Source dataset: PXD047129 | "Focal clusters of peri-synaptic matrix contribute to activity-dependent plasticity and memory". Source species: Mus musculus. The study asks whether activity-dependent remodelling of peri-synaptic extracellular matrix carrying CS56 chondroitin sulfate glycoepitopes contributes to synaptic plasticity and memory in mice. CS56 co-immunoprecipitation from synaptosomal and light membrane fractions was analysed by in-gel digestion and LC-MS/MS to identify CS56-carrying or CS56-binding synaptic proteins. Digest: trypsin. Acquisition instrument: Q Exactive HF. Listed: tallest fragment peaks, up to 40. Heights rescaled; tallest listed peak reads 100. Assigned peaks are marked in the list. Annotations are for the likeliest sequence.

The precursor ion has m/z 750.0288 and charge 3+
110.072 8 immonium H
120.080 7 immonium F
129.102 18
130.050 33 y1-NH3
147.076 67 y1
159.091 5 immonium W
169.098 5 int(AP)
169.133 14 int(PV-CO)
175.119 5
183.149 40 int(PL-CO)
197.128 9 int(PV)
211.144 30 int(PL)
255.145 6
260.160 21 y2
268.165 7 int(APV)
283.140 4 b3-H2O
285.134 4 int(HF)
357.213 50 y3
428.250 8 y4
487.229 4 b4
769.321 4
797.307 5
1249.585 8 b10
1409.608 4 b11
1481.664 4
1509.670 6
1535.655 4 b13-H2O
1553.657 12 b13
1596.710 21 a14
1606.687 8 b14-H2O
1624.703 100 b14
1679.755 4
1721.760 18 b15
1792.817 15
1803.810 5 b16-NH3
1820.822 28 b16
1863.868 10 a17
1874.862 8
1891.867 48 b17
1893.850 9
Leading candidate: DGKWQNVHFHC(cam)SGAPVAPLQ
How sure: 99%
Chemical formula: C100H146N30O28S; Theoretical neutral mass: 2247.0644 Da; Matched intensity: 88%; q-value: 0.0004; Protein's organism: Mus musculus; Order not fixed by the main ion series: D1-W4, Q5-H10, S12-G13